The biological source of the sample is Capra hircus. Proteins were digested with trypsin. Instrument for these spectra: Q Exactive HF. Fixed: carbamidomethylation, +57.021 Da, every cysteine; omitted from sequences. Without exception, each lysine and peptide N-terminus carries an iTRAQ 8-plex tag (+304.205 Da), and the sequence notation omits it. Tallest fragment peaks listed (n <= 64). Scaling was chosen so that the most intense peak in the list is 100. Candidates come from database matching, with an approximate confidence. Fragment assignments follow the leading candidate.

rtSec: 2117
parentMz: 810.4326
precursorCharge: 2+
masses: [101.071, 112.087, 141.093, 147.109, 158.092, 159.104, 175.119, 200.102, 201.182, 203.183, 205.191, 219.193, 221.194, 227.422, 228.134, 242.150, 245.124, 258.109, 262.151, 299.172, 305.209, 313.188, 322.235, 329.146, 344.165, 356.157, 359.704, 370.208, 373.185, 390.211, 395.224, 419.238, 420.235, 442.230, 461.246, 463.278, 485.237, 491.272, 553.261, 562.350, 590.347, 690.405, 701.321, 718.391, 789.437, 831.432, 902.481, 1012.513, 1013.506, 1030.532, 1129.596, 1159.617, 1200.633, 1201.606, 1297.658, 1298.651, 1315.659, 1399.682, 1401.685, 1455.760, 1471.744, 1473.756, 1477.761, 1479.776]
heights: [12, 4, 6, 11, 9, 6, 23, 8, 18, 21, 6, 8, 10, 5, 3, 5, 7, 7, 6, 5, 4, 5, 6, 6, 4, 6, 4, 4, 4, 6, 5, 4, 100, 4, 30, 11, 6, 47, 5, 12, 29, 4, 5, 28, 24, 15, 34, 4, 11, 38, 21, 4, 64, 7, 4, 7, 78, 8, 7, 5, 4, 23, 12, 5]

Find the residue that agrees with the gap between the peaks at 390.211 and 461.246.
The gap equals 71.035 and corresponds to alanine (A), which has a residue mass of 71.037.

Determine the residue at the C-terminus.
Arginine (R).

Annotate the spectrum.
* 175.119 = y1
* 262.151 = y2
* 390.211 = y3
* 461.246 = y4
* 831.432 = y7
* 902.481 = y8
* 1030.532 = y9
* 1129.596 = y10
* 1200.633 = y11
* 420.235 = b1
* 491.272 = b2
* 590.347 = b3
* 718.391 = b4
* 789.437 = b5
* 1159.617 = b8
* 158.092 = y1-17
* 245.124 = y2-17
* 373.185 = y3-17
* 701.321 = y6-17
* 1012.513 = y9-18
* 1013.506 = y9-17
* 463.278 = a2
* 562.350 = a3
* 690.405 = a4
* 200.102 = int QA
* 228.134 = int VQ
* 242.150 = int LQ
* 258.109 = int QE
* 299.172 = int AVQ
* 313.188 = int QAL
* 329.146 = int QEA
* 370.208 = int AVQA
* 442.230 = int ALQE
* 101.071 = Imm-Q
* 112.087 = Imm-R-17

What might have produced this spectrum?
DAVQALQEAQSR - almost certain

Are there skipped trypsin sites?
It has none.